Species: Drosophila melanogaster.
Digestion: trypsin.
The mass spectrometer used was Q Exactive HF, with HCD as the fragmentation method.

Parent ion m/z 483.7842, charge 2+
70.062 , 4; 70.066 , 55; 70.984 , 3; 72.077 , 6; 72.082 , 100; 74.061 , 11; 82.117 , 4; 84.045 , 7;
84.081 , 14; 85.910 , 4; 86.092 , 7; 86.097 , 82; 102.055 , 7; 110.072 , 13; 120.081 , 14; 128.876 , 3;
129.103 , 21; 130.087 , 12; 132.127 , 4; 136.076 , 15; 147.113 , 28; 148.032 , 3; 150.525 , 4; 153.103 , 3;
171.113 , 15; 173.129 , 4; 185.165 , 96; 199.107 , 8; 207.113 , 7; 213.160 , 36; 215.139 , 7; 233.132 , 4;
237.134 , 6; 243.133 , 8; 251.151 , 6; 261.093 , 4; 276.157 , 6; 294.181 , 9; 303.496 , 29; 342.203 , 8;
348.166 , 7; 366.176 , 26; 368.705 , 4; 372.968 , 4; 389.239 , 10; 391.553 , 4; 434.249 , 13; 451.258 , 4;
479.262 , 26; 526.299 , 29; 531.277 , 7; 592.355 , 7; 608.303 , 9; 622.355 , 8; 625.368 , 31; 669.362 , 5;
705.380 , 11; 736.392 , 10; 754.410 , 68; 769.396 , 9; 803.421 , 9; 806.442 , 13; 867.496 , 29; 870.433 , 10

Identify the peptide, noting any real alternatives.
VLEVHIEK [99%]

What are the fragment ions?
mz,ion
147.113,y1 +K
276.157,y2 +E
389.239,y3 +I
526.299,y4 +H
625.368,y5 +V
754.410,y6 +E
867.496,y7 +L
434.249,y7++
213.160,b2 +VL
342.203,b3 +E
129.103,y1-H2O
130.087,y1-NH3
368.705,y6-H2O++
185.165,a2
215.139,LE-CO internal
237.134,VH internal
243.133,LE internal
251.151,HI internal
348.166,EVH-H2O internal
366.176,EVH internal
479.262,LEVH internal
72.082,Imm-V
84.045,Imm-E-H2O
84.081,Imm-K-NH3
86.097,Imm-L/I
102.055,Imm-E
110.072,Imm-H

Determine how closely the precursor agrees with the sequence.
Theoretical m/z 483.7846; mass error -0.8 ppm.